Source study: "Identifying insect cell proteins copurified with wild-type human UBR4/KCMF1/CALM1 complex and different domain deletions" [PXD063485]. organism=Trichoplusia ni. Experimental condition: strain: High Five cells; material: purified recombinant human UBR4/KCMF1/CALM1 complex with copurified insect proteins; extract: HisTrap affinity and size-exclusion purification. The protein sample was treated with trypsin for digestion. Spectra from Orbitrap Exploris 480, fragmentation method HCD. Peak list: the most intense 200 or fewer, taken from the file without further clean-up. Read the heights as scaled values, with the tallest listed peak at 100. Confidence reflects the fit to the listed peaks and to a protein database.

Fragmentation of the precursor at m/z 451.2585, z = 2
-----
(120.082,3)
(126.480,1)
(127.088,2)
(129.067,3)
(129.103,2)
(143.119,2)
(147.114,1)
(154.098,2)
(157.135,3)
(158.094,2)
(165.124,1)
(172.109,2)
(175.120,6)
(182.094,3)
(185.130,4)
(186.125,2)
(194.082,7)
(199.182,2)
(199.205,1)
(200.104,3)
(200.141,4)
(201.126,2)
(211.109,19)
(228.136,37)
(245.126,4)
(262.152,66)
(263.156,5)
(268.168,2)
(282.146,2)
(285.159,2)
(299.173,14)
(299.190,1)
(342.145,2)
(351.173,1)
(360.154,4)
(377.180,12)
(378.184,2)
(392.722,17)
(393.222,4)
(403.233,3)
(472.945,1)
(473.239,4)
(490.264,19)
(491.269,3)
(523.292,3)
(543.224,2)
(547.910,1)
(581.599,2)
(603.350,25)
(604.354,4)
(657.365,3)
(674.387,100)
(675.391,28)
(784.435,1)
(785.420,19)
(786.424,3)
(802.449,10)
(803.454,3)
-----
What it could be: {"VQAIIDSR": 0.99}
Elemental formula: C38H68N12O13; Theoretical neutral mass: 900.5029 Da; Precursor error: -0.5 ppm; Backbone bonds with an ion: 7 of 7; Protein match: Conserved oligomeric Golgi complex subunit 1 (LOC113503349, A0A7E5WK17); Location: 414-421; Taxon: Trichoplusia ni
Identified fragments: 157.14 is internal-AI-CO, 158.09 is y1-NH3, 172.11 is internal-QA-CO, 175.12 is y1, 185.13 is internal-AI, 200.10 is internal-QA, 200.14 is a2, 211.11 is b2-NH3, 228.14 is b2, 245.13 is y2-NH3, 262.15 is y2, 263.16 is y2 iso1, 282.15 is b3-NH3, 299.17 is b3, 360.15 is y3-NH3, 377.18 is y3, 378.18 is y3 iso1, 392.72 is y7-H2O++, 393.22 is y7-H2O++ iso1, 473.24 is y4-NH3, 490.26 is y4, 491.27 is y4 iso1, 603.35 is y5, 604.35 is y5 iso1, 657.37 is y6-NH3, 674.39 is y6, 675.39 is y6 iso1, 784.44 is y7-H2O, 785.42 is y7-NH3, 786.42 is y7-NH3 iso1, 802.45 is y7, 803.45 is y7 iso1